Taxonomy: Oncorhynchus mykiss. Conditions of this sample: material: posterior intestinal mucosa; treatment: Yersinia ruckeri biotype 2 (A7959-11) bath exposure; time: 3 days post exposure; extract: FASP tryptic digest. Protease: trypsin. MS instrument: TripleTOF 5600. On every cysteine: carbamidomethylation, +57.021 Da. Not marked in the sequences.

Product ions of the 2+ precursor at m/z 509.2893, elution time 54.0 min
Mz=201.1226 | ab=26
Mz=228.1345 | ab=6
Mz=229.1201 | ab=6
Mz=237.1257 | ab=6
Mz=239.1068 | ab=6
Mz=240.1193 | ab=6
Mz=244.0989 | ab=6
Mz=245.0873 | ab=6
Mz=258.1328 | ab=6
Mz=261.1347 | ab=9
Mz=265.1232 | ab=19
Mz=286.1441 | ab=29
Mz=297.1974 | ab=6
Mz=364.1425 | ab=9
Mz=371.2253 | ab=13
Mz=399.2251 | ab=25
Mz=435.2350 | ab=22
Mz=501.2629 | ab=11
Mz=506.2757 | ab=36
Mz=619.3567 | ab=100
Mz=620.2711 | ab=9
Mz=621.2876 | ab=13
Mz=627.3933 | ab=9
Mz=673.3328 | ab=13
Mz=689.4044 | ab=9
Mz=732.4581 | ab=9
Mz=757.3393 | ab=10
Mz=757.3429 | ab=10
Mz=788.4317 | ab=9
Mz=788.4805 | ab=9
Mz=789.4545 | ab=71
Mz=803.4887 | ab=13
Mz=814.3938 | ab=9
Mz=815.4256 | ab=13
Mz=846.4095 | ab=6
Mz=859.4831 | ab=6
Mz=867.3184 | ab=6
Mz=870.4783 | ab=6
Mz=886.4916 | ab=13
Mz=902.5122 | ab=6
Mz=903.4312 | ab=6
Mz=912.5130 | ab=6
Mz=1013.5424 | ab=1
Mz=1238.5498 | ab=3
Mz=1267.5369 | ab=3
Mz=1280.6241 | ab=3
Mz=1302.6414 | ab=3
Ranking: {"DIGIIAPYR": 0.99}
Calculated monoisotopic mass: 1016.5655 Da
Share of listed intensity explained: 50%
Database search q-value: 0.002
Measured neutral mass: 1016.564 Da
Interpreted peaks:
Mz=201.1226 | ab=26 | ann=a2
Mz=228.1345 | ab=6 | ann=?
Mz=229.1201 | ab=6 | ann=b2
Mz=237.1257 | ab=6 | ann=?
Mz=239.1068 | ab=6 | ann=?
Mz=240.1193 | ab=6 | ann=?
Mz=244.0989 | ab=6 | ann=?
Mz=245.0873 | ab=6 | ann=?
Mz=258.1328 | ab=6 | ann=?
Mz=261.1347 | ab=9 | ann=?
Mz=265.1232 | ab=19 | ann=?
Mz=286.1441 | ab=29 | ann=b3
Mz=297.1974 | ab=6 | ann=?
Mz=364.1425 | ab=9 | ann=?
Mz=371.2253 | ab=13 | ann=?
Mz=399.2251 | ab=25 | ann=b4
Mz=435.2350 | ab=22 | ann=y3
Mz=501.2629 | ab=11 | ann=?
Mz=506.2757 | ab=36 | ann=y4
Mz=619.3567 | ab=100 | ann=y5
Mz=620.2711 | ab=9 | ann=?
Mz=621.2876 | ab=13 | ann=?
Mz=627.3933 | ab=9 | ann=?
Mz=673.3328 | ab=13 | ann=?
Mz=689.4044 | ab=9 | ann=?
Mz=732.4581 | ab=9 | ann=?
Mz=757.3393 | ab=10 | ann=?
Mz=757.3429 | ab=10 | ann=?
Mz=788.4317 | ab=9 | ann=?
Mz=788.4805 | ab=9 | ann=?
Mz=789.4545 | ab=71 | ann=y7
Mz=803.4887 | ab=13 | ann=?
Mz=814.3938 | ab=9 | ann=?
Mz=815.4256 | ab=13 | ann=?
Mz=846.4095 | ab=6 | ann=?
Mz=859.4831 | ab=6 | ann=?
Mz=867.3184 | ab=6 | ann=?
Mz=870.4783 | ab=6 | ann=?
Mz=886.4916 | ab=13 | ann=?
Mz=902.5122 | ab=6 | ann=?
Mz=903.4312 | ab=6 | ann=?
Mz=912.5130 | ab=6 | ann=?
Mz=1013.5424 | ab=1 | ann=?
Mz=1238.5498 | ab=3 | ann=?
Mz=1267.5369 | ab=3 | ann=?
Mz=1280.6241 | ab=3 | ann=?
Mz=1302.6414 | ab=3 | ann=?